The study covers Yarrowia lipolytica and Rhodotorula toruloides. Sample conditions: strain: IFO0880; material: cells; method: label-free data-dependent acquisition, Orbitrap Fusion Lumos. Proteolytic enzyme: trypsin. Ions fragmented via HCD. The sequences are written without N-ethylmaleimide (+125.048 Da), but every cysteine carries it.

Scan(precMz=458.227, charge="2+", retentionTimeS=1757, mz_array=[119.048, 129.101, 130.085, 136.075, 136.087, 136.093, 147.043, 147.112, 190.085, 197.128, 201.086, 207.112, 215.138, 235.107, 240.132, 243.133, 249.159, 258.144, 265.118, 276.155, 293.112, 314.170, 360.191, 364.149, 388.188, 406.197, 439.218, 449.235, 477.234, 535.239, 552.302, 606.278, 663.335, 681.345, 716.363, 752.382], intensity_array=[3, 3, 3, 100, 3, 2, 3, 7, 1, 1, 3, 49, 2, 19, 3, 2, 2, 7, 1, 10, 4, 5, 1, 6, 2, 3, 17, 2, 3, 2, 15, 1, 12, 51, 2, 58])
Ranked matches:
  YAELYEK	firm, 99%
Mods: none | Formula: C43H62N8O14 | Theoretical neutral mass: 914.4385 Da | Explained intensity: 94% | Cleavages seen: 6 of 6 | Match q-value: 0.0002 | Precursor neutral mass: 914.439 Da | Order not fixed by the main ion series: none
Assigned peaks: imm Y 136.075, y6+ 752.382, y5+ 681.345, a2+ 207.112, b2+ 235.107, y3+ 439.218, y4+ 552.302, y5-H2O+ 663.335, y2+ 276.155, y1+ 147.112, y2-H2O+ 258.144, b3+ 364.149, internal AEL 314.170, internal YE 293.112, y1-H2O+ 129.101, internal AE 201.086, internal ELY 406.197, y1-NH3+ 130.085, b4+ 477.234, internal EL 243.133, internal ELY-H2O 388.188, internal EL-CO 215.138, internal ELYE 535.239, internal YE-CO 265.118